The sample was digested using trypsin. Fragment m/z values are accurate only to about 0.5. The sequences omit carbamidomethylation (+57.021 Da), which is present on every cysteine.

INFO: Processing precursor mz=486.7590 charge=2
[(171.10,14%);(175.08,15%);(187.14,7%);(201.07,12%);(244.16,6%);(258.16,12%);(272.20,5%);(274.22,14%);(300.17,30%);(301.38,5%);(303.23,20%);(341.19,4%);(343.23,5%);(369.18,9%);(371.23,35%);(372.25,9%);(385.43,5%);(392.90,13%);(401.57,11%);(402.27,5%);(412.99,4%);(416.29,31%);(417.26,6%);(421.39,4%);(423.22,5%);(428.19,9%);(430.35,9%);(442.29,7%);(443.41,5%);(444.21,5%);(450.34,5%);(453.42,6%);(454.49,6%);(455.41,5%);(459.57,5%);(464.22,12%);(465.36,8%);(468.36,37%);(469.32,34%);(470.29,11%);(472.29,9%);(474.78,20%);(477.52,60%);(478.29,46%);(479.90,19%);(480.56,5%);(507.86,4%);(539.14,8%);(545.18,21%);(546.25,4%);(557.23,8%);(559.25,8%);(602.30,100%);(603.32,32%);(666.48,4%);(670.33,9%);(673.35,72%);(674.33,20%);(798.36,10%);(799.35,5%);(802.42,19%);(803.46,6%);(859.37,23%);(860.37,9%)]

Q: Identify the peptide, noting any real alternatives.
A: LGEAGELQR
ID confidence: 99%

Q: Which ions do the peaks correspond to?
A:
y5	602.30
y6	673.35
p-H2O^2	477.52
b4	371.23
y5 M+1	603.32
y3	416.29
b3	300.17
y8	859.37
y4	545.18
y6 M+1	674.33
y2	303.23
y7	802.42
y1	175.08
b2	171.10
b8	798.36
b4 M+1	372.25
y8^2	430.35
b5	428.19
b7	670.33
y8 M+1	860.37
b6-H2O	539.14
b6	557.23
y3 M+1	417.26
y7 M+1	803.46
a4	343.23
b8 M+1	799.35
a3	272.20
y4 M+1	546.25